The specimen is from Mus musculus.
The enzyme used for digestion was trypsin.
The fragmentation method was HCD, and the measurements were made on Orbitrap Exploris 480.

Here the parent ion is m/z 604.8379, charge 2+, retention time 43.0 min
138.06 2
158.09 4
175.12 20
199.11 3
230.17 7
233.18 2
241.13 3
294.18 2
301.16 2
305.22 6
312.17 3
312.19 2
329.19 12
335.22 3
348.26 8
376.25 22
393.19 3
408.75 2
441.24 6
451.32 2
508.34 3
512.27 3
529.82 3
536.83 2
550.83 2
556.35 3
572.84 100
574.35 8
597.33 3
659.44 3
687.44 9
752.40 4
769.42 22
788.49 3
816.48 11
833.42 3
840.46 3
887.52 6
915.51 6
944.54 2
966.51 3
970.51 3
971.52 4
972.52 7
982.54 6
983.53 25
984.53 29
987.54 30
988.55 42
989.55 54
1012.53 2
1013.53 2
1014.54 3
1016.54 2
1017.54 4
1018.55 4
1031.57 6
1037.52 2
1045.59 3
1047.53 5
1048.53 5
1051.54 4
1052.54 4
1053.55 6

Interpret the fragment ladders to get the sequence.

The neutral mass calculated from the precursor m/z 604.8379 and charge 2+ is 1207.661 Da.

y ladder from the C-terminus, baseline water + proton = 19.018:
y1 175.12: +156.10 = R
y3 393.19: +218.07 = possibly A + M(+15.99), or M + S
y(n) 833.42: +440.23 = a gap (residues unknown)
Gap from the last y ion to MH+: 375.25 = A with the terminal +304.21

b series read N-terminus first; origin at a proton (1.007):
b1 376.25: +375.24 = A with the terminal +304.21
b3 574.35: +198.10 = possibly P + T
b4 687.44: +113.09 = L/I
b5 816.48: +129.04 = E
b6 887.52: +71.04 = A
How far from the last b ion to MH+ minus water? 303.14 = possibly M(+15.99) + R

b 887.52 plus y 175.12 differs from the neutral mass plus two protons by 147.04 = M(+15.99)

Combined: [TMTpro]-A<198.10>LEAM[Oxidation]R. These steps give only the mass of each gap. Any L could be I.

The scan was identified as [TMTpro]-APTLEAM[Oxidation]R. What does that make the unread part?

Gap 198.10 -> PT (198.100)
Total: 1207.656 Da calculated, 1207.661 Da from the precursor.

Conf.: 99%
Fragment annotation: 158.09: y1-NH3+; 175.12: y1+; 305.22: whole tag; 329.19: y3-CH4SO+; 348.26: a1+; 376.25: b1+; 393.19: y3+; 556.35: b3-H2O+; 572.84: precursor-CH4SO++; 574.35: b3+; 659.44: a4+; 687.44: b4+; 769.42: y7-CH4SO+; 788.49: a5+; 816.48: b5+; 833.42: y7+; 887.52: b6+; 1016.54: b7-H2O+